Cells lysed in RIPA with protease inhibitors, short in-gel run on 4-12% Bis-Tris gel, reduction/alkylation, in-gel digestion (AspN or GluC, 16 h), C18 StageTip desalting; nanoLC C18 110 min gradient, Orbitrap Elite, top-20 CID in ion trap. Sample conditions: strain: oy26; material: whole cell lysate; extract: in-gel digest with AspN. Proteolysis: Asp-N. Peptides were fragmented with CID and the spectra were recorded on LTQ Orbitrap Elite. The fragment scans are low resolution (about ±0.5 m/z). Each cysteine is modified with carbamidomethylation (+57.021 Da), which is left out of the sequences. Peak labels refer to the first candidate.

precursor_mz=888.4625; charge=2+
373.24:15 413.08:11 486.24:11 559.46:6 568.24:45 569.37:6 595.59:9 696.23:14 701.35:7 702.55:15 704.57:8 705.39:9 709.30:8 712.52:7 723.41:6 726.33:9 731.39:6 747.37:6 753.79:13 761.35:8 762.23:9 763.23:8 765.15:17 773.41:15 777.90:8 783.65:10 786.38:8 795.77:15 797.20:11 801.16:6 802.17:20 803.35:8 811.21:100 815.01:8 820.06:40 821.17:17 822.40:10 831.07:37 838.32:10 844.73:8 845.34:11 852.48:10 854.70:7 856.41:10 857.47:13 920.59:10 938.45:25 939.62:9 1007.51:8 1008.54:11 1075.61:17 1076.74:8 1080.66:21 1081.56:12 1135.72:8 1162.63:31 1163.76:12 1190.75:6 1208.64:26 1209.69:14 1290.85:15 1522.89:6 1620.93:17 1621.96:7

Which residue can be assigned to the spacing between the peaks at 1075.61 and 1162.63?
The gap equals 87.02 and corresponds to serine (S), which has a residue mass of 87.03.

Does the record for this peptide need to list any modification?
No modification to report.

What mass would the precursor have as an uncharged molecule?
Neutral mass = 2 × (m/z − 1.00728) = 1774.910 Da.

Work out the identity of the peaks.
{"y5": 568.24, "y6 +K": 696.23, "y9 +GGK": 938.45, "y10 +H": 1075.61, "y11 +S": 1162.63, "y12 +K": 1290.85, "y13^2 +L": 702.55, "y14^2 +W": 795.77, "y15^2 +A": 831.07, "b3 +DAW": 373.24, "b4 +L": 486.24, "b6 +KS": 701.35, "b7 +H": 838.32, "b10 +GGK": 1080.66, "b11 +K": 1208.64, "b14^2 +PSE": 761.35, "b15 +V": 1620.93, "b15^2": 811.21, "y9-H2O": 920.59, "y14-H2O^2": 786.38, "b11-H2O": 1190.75, "y5 M+1": 569.37, "y9 M+1": 939.62, "y10 M+1": 1076.74, "b10 M+1": 1081.56, "y11 M+1": 1163.76, "b11 M+1": 1209.69, "b15 M+1": 1621.96}

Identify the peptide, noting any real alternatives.
- DAWLKSHGGKKPSEVH (99%)

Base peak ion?
m/z 811.21 is identified as b15^2, representing the first 15 residues (DAWLKSHGGKKPSEV), charge 2+.

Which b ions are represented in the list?
b3, b4, b6, b7, b10, b11, b14 and b15.

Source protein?
Putative holocytochrome-c1 synthase (SPAC24C9.02c, O13962), residues 22 to 37.

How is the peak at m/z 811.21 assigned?
The peak at m/z 811.21 comes from b15^2, that is, the first 15 residues (DAWLKSHGGKKPSEV), charge 2+.